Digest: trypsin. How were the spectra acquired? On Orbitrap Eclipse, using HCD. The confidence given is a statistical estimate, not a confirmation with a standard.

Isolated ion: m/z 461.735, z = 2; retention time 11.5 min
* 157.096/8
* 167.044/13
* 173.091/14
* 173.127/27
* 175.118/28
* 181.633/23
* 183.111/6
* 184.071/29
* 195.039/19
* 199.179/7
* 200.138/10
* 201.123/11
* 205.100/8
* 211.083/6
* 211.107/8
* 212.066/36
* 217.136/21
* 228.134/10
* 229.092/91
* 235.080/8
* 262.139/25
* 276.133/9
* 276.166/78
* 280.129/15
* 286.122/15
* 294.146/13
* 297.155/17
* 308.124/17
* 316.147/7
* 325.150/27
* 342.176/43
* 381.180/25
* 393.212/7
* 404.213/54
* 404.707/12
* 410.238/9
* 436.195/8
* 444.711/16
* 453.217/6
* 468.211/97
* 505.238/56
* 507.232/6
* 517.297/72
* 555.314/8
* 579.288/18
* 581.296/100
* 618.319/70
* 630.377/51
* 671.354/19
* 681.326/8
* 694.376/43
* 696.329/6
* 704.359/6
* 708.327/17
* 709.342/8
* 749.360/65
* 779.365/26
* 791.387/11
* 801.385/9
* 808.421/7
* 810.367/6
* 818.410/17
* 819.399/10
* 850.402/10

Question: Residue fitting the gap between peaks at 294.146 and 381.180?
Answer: Measured gap 87.034 versus residue mass 87.032: a match to serine (S).

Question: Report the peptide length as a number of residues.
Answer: Residues: 8.

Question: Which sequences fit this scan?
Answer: NNLLSSM[Oxidation]K (0.99)

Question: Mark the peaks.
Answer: 211.083 -> b2-H2O; 212.066 -> b2-NH3; 229.092 -> b2; 294.146 -> y2; 325.150 -> b3-NH3; 342.176 -> b3; 381.180 -> y3; 404.213 -> y4-CH4SO; 453.217 -> precursor-NH3 2+; 468.211 -> y4; 517.297 -> y5-CH4SO; 581.296 -> y5; 630.377 -> y6-CH4SO; 694.376 -> y6; 791.387 -> y7-NH3; 808.421 -> y7
Looks chimeric with: ATMLNDTR [z=2] - 173.091 -> b2; 175.118 -> y1; 276.166 -> y2; 505.238 -> y4; 618.319 -> y5; 749.360 -> y6; 850.402 -> y7